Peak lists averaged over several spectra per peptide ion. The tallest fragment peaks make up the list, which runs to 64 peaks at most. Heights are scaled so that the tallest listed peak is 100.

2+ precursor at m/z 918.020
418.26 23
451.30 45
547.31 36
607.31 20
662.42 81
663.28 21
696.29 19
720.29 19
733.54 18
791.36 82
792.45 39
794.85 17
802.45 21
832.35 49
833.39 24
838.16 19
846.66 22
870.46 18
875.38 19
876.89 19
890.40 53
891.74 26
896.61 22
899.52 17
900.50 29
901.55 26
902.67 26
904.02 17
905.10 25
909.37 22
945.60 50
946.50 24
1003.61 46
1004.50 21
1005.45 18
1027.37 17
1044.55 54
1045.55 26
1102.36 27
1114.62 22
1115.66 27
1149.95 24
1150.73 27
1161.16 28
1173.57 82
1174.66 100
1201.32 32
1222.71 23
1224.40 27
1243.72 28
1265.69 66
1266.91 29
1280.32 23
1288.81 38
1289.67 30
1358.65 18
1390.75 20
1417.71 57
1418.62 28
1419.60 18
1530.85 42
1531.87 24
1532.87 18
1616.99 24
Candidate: [iTRAQ8plex]-IEDAVLVALNNGFR - near certain
Molecular formula: C75[13C]7H135N22[15N]O24 | Bond coverage: 9 of 13 | Protein match: 3-isopropylmalate dehydrogenase 2, chloroplastic (IMDH2, P93832) | Protein positions: 359-372 | Organism: Arabidopsis thaliana | Order not shown by the fragments: N10-R14
Peak annotations:
| m/z | ion |
|---|---|
| 791.36 | y7+ |
| 1173.57 | y11+ |
| 662.42 | b3+ |
| 1417.71 | y13+ |
| 1044.55 | b7+ |
| 890.40 | y8+ |
| 945.60 | b6+ |
| 832.35 | b5+ |
| 1003.61 | y9+ |
| 792.45 | y7+ isotope |
| 1288.81 | y12+ |
| 547.31 | b2+ |
| 1289.67 | y12+ isotope |
| 1418.62 | y13+ isotope |
| 1115.66 | b8+ |
| 1045.55 | b7+ isotope |
| 833.39 | b5+ isotope |
| 946.50 | b6+ isotope |
| 418.26 | b1+ |
| 1004.50 | y9+ isotope |
| 663.28 | b3+ isotope |
| 607.31 | y5+ |
| 720.29 | y6+ |
| 733.54 | b4+ |

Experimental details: Species of origin: Arabidopsis thaliana. Which fragmentation method? CID. MS2 resolution: low (0.5 m/z tolerance).